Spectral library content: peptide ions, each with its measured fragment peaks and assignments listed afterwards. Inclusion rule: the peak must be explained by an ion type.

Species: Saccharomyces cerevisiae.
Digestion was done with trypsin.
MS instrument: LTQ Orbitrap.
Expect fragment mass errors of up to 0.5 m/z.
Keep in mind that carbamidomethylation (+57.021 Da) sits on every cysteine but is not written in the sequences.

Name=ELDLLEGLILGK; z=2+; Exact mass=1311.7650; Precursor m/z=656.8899
#Ion m/z|Abund|assignment
729.51|100|y_7
566.39|61|b_5-H2O
600.46|58|y_6
584.36|53|b_5
842.65|48|y_8
1109.64|46|b_10
1091.59|33|b_10-H2O
430.46|30|y_4
556.31|30|a_5
996.50|26|b_9
317.38|24|y_3
1070.68|24|y_10
883.45|17|b_8
525.41|15|y_5-H2O
Match probability: 99%

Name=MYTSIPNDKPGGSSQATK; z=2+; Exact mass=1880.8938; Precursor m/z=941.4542
#Ion m/z|Abund|assignment
1286.62|100|y_13
1287.63|49|y_13 13C
832.43|29|y_9
960.57|19|y_10
643.84|16|y_13++
1269.62|10|y_13-NH3
578.11|10|b_5-H2O
922.11|10|b_8
1268.54|9|y_13-H2O
833.49|7|y_9 13C
961.51|6|y_10 13C
455.24|5|a_4
814.47|4|y_9-H2O
905.43|4|b_8-NH3
922.93|4|b_8 13C
568.32|3|a_5
596.38|3|b_5
1075.43|3|y_11
447.21|3|y_4
579.27|3|b_5-H2O 13C
1270.56|3|y_13-NH3 13C
1399.77|2|y_14
735.32|2|y_8
534.34|2|y_5
Match probability: 99%

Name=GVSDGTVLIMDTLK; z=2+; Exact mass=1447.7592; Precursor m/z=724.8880
#Ion m/z|Abund|assignment
715.98|100|prec-H2O++
833.59|47|y_7
607.35|32|y_5
476.46|26|y_4
973.54|22|b_10
598.44|22|b_7-H2O
842.47|17|b_9
932.69|14|y_8
616.42|14|b_7
646.88|13|y_12++
824.60|13|b_9-H2O
711.50|10|b_8-H2O
637.93|9|y_12-H2O++
1090.80|8|y_10
955.48|7|b_10-H2O
702.58|7|y_6-H2O
361.32|6|y_3
1284.76|5|b_13-H2O
1292.81|5|y_12
1088.53|5|b_11
499.35|4|b_6-H2O
815.45|4|y_7-H2O
517.34|3|b_6
1033.80|3|y_9
1205.82|3|y_11
1302.86|3|b_13
Match probability: 99%